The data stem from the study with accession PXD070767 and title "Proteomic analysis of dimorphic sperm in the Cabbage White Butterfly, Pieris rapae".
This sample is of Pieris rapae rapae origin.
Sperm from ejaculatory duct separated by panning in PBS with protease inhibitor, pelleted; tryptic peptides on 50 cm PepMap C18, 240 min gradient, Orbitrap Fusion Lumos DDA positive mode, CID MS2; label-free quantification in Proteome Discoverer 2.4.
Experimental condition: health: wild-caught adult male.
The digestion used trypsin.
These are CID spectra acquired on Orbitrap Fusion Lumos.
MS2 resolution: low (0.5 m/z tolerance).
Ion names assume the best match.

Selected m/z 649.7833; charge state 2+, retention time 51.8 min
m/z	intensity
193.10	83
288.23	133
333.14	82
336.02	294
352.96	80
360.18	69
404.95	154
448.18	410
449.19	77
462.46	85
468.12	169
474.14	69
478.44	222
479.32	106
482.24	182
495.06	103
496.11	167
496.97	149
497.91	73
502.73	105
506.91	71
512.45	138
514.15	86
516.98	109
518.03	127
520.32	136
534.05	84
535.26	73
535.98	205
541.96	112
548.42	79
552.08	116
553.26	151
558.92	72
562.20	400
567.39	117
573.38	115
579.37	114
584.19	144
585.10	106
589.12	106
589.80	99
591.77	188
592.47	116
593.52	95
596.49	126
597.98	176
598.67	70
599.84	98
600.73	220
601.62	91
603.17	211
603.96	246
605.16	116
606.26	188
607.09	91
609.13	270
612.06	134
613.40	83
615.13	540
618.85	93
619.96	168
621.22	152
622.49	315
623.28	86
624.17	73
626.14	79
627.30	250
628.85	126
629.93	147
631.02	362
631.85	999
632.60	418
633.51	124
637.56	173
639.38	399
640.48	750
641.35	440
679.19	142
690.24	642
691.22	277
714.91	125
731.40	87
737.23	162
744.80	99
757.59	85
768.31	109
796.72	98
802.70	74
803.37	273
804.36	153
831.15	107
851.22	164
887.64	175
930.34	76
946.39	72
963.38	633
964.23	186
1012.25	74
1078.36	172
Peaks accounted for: a1 193.10; y2 288.23; b2 336.02; y3 448.18; y3 iso1 449.19; a3 468.12; y7(2+) 482.24; b3 496.11; y4 562.20; b4 609.13; prec-18(2+) 640.48; y5 690.24; y5 iso1 691.22; b5 737.23; y6 803.37; y6 iso1 804.36; b6 851.22; y7-17 946.39; y7 963.38; y7 iso1 964.23; y8 1078.36
ID: (cam)-YDC(cam)IQNC(cam)LR
Reliability: 85%
Lower-ranked matches: none found
Molecular formula: C52H83N17O18S2
Calculated mass: 1297.5543 Da
Error: -1.8 ppm
Cleavages seen: 7 of 8
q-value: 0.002
Order not shown by the fragments: L8-R9